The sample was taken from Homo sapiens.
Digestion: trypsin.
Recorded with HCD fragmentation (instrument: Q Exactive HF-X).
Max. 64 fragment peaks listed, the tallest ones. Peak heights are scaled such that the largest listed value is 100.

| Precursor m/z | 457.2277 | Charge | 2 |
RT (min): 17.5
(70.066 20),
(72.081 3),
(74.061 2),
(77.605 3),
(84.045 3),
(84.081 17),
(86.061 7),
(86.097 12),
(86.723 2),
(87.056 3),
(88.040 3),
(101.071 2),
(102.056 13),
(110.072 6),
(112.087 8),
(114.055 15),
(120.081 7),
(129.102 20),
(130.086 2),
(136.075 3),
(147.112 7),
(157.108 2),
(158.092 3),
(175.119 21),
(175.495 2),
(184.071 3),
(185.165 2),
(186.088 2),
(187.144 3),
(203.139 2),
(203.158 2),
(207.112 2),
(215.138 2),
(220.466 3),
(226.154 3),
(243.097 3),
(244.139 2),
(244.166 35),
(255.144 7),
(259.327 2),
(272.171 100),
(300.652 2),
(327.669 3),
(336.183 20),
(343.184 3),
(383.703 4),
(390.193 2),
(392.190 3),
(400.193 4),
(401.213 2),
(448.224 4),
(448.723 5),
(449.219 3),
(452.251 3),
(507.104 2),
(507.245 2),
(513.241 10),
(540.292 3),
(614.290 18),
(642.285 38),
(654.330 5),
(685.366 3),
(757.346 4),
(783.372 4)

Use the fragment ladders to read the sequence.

The precursor is at m/z 457.2277, its charge is 2+, and its neutral mass is 912.441 Da.

y ions, from the C-terminus, starting at water plus a proton (19.018):
y1 175.119: +156.101 = R
y2 272.171: +97.052 = P
y3 401.213: +129.042 = E
Spacing between the final y ion and MH+: 512.24 = residues left unassigned

With a proton (1.007) as the starting point, the b ladder from the N-terminus reads:
b1 114.055: +113.048 = A with the terminal +42.01
b2 243.097: +129.042 = E
b4 513.241: +270.144 = a gap consistent with N + R
b5 642.285: +129.044 = E
From: last b ion; to: whole peptide (MH+ - H2O); difference: 253.15 = a gap consistent with P + R

The steps fix [Acetyl]-AE[270.144 Da]EPR, where a mass stands for residues that they leave open.

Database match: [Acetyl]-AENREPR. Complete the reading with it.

270.144 = NR (calculated 270.144)
Peptide mass: 912.441 Da (calculated).

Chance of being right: 98%
Ions assigned:
mz,ion
70.07,Imm-P
84.05,Imm-E-18
86.06,a1
87.06,Imm-N
102.06,Imm-E
112.09,Imm-R-17
114.06,b1
157.11,y1-18
158.09,y1-17
175.12,y1
243.10,b2
255.14,y2-17
272.17,y2
327.67,y5-17(2+)
336.18,y5(2+)
392.19,y6-17(2+)
400.19,int. ENR
401.21,y3
448.22,prec-18(2+)
448.72,prec-18(2+) M+1
513.24,b4
540.29,y4-17
614.29,a5
642.29,b5
654.33,y5-17
783.37,y6-17